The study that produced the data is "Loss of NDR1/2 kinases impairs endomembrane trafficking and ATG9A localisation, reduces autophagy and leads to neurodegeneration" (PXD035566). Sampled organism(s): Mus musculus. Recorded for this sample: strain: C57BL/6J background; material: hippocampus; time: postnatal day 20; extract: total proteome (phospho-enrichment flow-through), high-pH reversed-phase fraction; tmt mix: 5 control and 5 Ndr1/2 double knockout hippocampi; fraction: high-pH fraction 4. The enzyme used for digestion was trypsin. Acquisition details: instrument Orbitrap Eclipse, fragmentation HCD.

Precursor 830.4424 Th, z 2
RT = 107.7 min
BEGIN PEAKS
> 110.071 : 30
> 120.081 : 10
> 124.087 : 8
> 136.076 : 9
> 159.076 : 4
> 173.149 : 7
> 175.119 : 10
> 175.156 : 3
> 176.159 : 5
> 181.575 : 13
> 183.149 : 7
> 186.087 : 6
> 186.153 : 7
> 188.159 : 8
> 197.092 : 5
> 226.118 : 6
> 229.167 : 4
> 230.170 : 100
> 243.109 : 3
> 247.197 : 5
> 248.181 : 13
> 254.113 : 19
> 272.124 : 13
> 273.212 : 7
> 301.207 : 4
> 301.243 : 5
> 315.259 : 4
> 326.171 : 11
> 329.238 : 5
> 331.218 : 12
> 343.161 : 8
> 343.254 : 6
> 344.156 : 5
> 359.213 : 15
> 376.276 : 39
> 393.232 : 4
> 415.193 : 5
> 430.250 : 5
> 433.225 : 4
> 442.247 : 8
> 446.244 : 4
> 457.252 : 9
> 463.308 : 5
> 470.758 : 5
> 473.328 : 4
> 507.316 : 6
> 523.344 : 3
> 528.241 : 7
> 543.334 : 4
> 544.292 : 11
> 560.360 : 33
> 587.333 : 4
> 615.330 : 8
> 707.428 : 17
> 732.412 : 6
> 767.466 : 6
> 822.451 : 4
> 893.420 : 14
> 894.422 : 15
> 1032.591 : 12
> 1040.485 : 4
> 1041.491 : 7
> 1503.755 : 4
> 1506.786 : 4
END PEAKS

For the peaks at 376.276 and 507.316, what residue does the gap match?
Measured gap 131.040 versus residue mass 131.040: a match to methionine (M).

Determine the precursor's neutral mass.
Using (m/z − 1.00728) × 2, the mass is 1658.870 Da.

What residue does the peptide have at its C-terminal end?
K (lysine).

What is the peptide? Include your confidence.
{"[TMT6plex]-EANAYDFIMK[TMT6plex]": "99%"}

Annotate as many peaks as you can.
cleaved tag = 230.170 | y1 = 376.276 | b6 isotope = 894.422 | b1 = 359.213 | b6 = 893.420 | a1 = 331.218 | b3 = 544.292 | immonium F = 120.081 | immonium Y = 136.076 | b4 = 615.330 | y2 = 507.316 | y4 = 767.466 | b2 = 430.250 | b7 = 1040.485 | a4 = 587.333

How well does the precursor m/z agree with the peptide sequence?
The m/z calculates to 830.4445, so the error is -2.5 ppm.